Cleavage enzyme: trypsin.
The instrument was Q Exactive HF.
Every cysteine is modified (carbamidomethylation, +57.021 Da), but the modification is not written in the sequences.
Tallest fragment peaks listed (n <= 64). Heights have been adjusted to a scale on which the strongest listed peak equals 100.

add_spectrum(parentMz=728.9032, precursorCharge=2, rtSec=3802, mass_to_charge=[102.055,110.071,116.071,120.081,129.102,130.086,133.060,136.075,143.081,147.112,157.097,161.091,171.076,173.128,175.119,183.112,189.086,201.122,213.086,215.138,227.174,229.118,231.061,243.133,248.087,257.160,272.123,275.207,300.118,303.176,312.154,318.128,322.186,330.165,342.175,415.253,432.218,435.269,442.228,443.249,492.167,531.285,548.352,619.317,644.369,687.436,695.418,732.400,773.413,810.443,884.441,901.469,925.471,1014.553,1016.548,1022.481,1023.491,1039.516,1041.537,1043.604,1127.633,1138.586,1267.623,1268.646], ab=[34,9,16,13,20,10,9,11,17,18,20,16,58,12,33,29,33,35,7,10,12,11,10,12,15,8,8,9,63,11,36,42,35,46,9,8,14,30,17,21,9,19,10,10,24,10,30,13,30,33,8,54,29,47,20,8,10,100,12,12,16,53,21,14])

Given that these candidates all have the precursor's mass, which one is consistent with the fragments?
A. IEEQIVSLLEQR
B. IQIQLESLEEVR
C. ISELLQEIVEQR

C = ISELLQEIVEQR.

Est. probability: 99%
Ions assigned:
mz,ion
901.469,y7
1014.553,y8
330.165,b3
312.154,b3-H2O
201.122,b2
102.055,imm(E)
175.119,y1
773.413,y6
183.112,b2-H2O
644.369,y5
443.249,b4
531.285,y4
442.228,y7-H2O^2+
1127.633,y9
432.218,y3
173.128,a2
303.176,y2
884.441,y7-NH3
415.253,a4
Probable co-eluting peptide: STEVNDDFIIFR, charge 2, m/z 728.36; its peaks: b2 189.086, b3 318.128, y2 322.186, y3 435.269, y4 548.352, y5 695.418, y6 810.443, y7 925.471, y8 1039.516, y9 1138.586, y10 1267.623